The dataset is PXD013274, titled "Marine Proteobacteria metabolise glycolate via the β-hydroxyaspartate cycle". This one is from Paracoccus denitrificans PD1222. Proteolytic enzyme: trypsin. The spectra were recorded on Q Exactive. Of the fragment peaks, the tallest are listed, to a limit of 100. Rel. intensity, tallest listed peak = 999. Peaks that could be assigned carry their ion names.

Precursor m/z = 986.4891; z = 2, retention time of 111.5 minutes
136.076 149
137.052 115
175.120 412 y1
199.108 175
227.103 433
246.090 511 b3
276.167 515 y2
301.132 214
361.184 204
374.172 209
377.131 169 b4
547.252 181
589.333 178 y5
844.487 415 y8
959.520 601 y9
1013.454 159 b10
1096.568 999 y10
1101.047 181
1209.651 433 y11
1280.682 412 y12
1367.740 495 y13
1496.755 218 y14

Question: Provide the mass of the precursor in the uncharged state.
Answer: Take the m/z, subtract 1.00728, multiply what remains by 2, and you get 1970.964 Da.

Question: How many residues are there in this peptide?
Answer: It has 19 residues.

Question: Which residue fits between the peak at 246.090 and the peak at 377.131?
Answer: A difference of 131.041 is observed; it matches methionine (M), residue mass 131.040.

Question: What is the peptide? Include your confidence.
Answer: MGGMVESAIHDAAIALETR
Estimated probability: 0.99